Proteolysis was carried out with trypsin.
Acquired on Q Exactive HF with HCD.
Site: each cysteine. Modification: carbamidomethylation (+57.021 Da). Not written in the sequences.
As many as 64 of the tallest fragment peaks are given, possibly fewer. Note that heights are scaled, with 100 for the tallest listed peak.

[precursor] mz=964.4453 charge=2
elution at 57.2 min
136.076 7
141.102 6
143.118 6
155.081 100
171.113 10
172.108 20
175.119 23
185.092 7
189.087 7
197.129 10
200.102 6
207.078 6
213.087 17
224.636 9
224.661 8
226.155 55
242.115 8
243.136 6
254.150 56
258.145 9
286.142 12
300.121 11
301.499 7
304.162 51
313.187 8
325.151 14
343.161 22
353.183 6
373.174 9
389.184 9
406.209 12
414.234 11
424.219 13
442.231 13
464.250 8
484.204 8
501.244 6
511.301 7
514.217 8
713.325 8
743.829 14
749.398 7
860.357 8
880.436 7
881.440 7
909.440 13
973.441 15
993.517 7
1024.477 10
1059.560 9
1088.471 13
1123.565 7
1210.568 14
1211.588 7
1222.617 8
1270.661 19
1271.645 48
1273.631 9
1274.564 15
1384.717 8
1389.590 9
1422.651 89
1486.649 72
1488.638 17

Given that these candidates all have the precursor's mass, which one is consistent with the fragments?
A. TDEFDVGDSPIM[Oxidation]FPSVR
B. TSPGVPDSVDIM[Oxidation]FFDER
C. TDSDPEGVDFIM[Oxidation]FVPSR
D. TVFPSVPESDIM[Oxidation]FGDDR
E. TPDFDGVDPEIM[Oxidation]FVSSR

Answer: B, TSPGVPDSVDIM[Oxidation]FFDER.

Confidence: 99%
Marked peaks: 175.12 is y1, 189.09 is b2, 242.12 is int SPG, 254.15 is int PGV, 258.15 is a3, 286.14 is b3, 300.12 is int PDS, 304.16 is y2, 325.15 is b4-H2O, 343.16 is b4, 414.23 is a5, 424.22 is b5-H2O, 442.23 is b5, 514.22 is int PDSVD, 713.33 is y5, 743.83 is y12++, 860.36 is y6, 909.44 is y7-CH4SO, 973.44 is y7, 1024.48 is y8-CH4SO, 1088.47 is y8, 1210.57 is y10-CH4SO, 1274.56 is y10, 1389.59 is y11, 1422.65 is y12-CH4SO, 1486.65 is y12